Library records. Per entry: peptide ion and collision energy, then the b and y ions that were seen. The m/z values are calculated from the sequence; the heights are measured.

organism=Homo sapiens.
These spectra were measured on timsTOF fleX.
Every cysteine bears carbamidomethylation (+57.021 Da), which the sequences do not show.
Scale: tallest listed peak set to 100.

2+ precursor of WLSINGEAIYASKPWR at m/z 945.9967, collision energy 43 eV
300.1707 100 "b2"
361.1983 62 "y2"
387.2027 62 "b3"
458.2510 57 "y3"
586.3460 52 "y4"
614.3297 67 "b5"
673.3780 46 "y5"
744.4152 96 "y6"
871.4308 37 "b8"
907.4785 64 "y7"
984.5149 21 "b9"
1020.5625 41 "y8"
1091.5996 31 "y9"
1220.6422 33 "y10"
1277.6637 33 "y11"
1305.6473 29 "b12"
1391.7067 26 "y12"

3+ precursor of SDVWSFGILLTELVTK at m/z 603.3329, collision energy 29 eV
345.7053 98 "y6^2"
347.2289 32 "y3"
460.3130 91 "y4"
488.2140 70 "b4"
690.4033 60 "y6"
753.9319 45 "y13^2"
779.3359 63 "b7"
803.4662 71 "y14^2"
803.4873 100 "y7"
892.4199 92 "b8"
916.5714 23 "y8"
1086.6769 42 "y10"

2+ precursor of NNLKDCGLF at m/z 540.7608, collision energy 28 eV
229.0931 84 "b2"
279.1703 100 "y2"
342.1772 97 "b3"
496.2224 24 "y4"
585.2991 64 "b5"
611.2494 68 "y5"
739.3444 53 "y6"
745.3298 65 "b6"
802.3512 95 "b7"
852.4284 64 "y7"
915.4353 65 "b8"
966.4713 58 "y8"

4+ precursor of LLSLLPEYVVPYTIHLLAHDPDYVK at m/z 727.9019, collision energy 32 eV
227.1754 51 "b2"
314.2074 31 "b3"
409.2445 30 "y3"
427.2915 48 "b4"
540.3755 59 "b5"
621.3243 34 "y5"
637.4283 6 "b6"
710.8828 35 "y12^2"
736.3512 34 "y6"
761.4066 53 "y13^2"
766.4709 29 "b7"
842.9383 17 "y14^2"
873.4101 35 "y7"
891.4647 100 "y15^2"
929.5342 35 "b8"
940.9989 61 "y16^2"
944.4472 38 "y8"
1028.6027 28 "b9"
1072.0648 65 "y18^2"
1127.6710 20 "b10"
1136.5861 79 "y19^2"
1185.1124 34 "y20^2"

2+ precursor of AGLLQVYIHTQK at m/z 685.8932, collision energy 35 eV
242.1499 53 "b3"
355.2340 71 "b4"
376.2191 24 "y3"
483.2926 32 "b5"
513.2780 36 "y4"
582.3610 44 "b6"
626.3621 99 "y5"
745.4243 24 "b7"
789.4254 100 "y6"
858.5084 46 "b8"
888.4938 82 "y7"
995.5673 31 "b9"
1016.5524 56 "y8"
1129.6365 14 "y9"
1224.6736 25 "b11"

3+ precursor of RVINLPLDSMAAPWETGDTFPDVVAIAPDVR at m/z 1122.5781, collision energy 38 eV
483.3038 22 "b4"
486.2671 57 "y4"
557.3042 100 "y5"
576.3246 55 "y11^2"
596.3879 29 "b5"
605.8343 78 "b11^2"
641.3528 25 "b12^2"
649.8588 51 "y12^2"
670.3882 33 "y6"
689.8792 26 "b13^2"
741.4254 55 "y7"
786.4069 8 "y15^2"
806.5247 4 "b7"
836.9307 50 "y16^2"
840.4938 46 "y8"
847.4402 52 "b15^2"
897.9640 4 "b16^2"
901.4520 22 "y17^2"
921.5516 13 "b8"
926.4747 37 "b17^2"
939.5622 21 "y9"
983.9882 21 "b18^2"
1034.5121 28 "b19^2"
1043.0181 52 "y19^2"
1054.5891 24 "y10"
1078.5366 20 "y20^2"
1108.0463 22 "b20^2"
1114.0552 20 "y21^2"
1139.6241 20 "b10"
1151.6418 33 "y11"
1210.6613 23 "b11"
1214.0861 15 "b22^2"
1263.6204 25 "b23^2"
1280.6049 25 "y24^2"
1281.6984 9 "b12"
1298.7103 20 "y12"
1313.1545 22 "b24^2"
1348.6731 28 "b25^2"
1385.6732 22 "y26^2"
1405.2151 23 "b26^2"
1440.7336 11 "b27^2"
1442.2153 17 "y27^2"
1514.7849 17 "y14"
1564.8304 19 "b14"
1596.3077 19 "b30^2"

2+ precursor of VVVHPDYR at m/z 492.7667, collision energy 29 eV
298.2125 10 "b3"
338.1823 57 "y2"
435.2714 7 "b4"
453.2092 12 "y3"
532.3242 6 "b5"
550.2620 100 "y4"
647.3511 14 "b6"
687.3209 38 "y5"
786.3893 66 "y6"
810.4145 8 "b7"
885.4577 15 "y7"